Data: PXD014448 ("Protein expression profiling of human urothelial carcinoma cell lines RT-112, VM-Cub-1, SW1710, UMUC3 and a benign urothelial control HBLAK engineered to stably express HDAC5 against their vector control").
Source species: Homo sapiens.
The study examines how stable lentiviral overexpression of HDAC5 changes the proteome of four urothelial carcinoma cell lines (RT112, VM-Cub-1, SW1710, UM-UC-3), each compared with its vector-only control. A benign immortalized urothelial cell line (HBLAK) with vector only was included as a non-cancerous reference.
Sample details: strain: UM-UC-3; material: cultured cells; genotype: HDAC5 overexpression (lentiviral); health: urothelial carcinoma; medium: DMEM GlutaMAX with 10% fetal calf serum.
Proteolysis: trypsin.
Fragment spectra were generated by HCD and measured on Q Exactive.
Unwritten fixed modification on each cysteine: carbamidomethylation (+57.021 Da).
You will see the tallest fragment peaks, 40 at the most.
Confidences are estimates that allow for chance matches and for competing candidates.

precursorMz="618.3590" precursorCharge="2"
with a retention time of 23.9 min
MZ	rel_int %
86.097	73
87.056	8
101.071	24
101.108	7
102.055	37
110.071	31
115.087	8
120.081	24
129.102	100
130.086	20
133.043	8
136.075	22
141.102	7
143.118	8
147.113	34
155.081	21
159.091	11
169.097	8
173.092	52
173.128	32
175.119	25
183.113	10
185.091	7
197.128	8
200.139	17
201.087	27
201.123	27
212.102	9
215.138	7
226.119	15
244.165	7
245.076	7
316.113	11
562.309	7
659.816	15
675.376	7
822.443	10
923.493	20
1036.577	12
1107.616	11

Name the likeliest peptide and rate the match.
KAITFLQSATR 0.99

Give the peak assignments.
* 86.10 = L/I immonium
* 101.07 = Q immonium
* 101.11 = a1
* 120.08 = F immonium
* 175.12 = y1
* 183.11 = b2-NH3
* 200.14 = b2
* 675.38 = y6
* 822.44 = y7
* 923.49 = y8
* 1036.58 = y9
* 1107.62 = y10

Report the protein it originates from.
Replication factor C subunit 4 (RFC4, P35249), residues 240 to 250.